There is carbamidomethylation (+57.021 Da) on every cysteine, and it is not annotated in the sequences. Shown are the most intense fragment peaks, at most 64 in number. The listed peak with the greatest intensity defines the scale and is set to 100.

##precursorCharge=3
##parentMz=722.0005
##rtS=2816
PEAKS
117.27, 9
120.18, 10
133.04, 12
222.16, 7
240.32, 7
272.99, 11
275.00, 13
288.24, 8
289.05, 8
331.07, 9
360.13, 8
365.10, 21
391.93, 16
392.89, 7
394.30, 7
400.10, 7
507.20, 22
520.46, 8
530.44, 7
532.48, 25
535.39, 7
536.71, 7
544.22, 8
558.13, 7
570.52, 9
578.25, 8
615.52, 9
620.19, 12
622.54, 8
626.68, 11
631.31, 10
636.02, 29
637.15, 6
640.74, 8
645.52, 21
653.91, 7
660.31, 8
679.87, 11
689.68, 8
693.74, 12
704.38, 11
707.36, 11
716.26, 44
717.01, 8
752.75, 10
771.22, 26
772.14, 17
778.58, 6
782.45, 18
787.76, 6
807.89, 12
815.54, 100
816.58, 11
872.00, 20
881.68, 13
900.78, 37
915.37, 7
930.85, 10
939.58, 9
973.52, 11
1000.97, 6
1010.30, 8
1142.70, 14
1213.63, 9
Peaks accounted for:
* 532.48 = y6
* 645.52 = y7
* 782.45 = y8
* 391.93 = y8++
* 881.68 = y9
* 1142.70 = y11
* 1213.63 = y12
* 636.02 = y13++
* 520.46 = y15+++
* 815.54 = y16++
* 544.22 = y16+++
* 872.00 = y17++
* 900.78 = y18++
* 365.10 = b3
* 535.39 = b5
* 771.22 = y15-H2O++
* 394.30 = a4
* 120.18 = imm F
Proposed peptide: FGCGIAQCGACTVHLGGTAAR
How sure: 99%
Molecular formula: C88H142N30O28S3; Monoisotopic mass: 2162.9772 Da; Precursor mass error: +1.1 ppm; Explained intensity: 45%; Bond coverage: 11 of 20; Neutral mass: 2162.980 Da; Order taken from the database: F1-C3, Q7-C8, C11-T12, G16-R21

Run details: This sample is of Methylorubrum extorquens PA1 origin. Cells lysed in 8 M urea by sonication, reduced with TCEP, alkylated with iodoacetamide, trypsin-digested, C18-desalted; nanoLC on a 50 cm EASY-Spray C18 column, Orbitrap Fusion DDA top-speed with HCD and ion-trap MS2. The sample: strain: PA1; material: bacterial cells. Cleavage enzyme: trypsin. Which instrument and fragmentation? Orbitrap Fusion and HCD. Low-resolution MS/MS; allow 0.5 m/z on fragment masses.